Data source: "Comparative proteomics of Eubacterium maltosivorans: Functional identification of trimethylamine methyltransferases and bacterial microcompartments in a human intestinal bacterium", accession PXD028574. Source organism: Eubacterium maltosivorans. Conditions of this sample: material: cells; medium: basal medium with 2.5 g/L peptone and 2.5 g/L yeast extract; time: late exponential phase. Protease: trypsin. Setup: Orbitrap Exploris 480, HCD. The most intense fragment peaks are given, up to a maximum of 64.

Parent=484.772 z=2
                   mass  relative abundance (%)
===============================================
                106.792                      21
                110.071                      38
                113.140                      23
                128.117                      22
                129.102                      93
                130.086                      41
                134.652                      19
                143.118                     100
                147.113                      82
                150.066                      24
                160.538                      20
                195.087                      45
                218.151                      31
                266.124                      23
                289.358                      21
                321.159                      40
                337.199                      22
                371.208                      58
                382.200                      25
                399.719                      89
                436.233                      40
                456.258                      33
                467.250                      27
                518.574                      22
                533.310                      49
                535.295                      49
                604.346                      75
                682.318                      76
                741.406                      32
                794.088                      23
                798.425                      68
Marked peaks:
147.11,y1
218.15,y2
321.16,y3
533.31,y5
604.35,y6
741.41,y7
371.21,y7 2+
798.43,y8
399.72,y8 2+
456.26,y9 2+
436.23,b5
535.30,b6
129.10,y1-H2O
130.09,y1-NH3
143.12,a2
195.09,int(GH)
266.12,int(GHA)
110.07,immonium H
Ranking:
  GLGHAVLCAK (very high)
Elemental formula: C42H73N13O11S | Calculated mass: 967.5273 Da | Backbone bonds with an ion: 9 of 9 | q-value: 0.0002 | Protein match: UTP--glucose-1-phosphate uridylyltransferase (galU, A0A4P9CAI6) | Location: 108-117 | Species: Eubacterium maltosivorans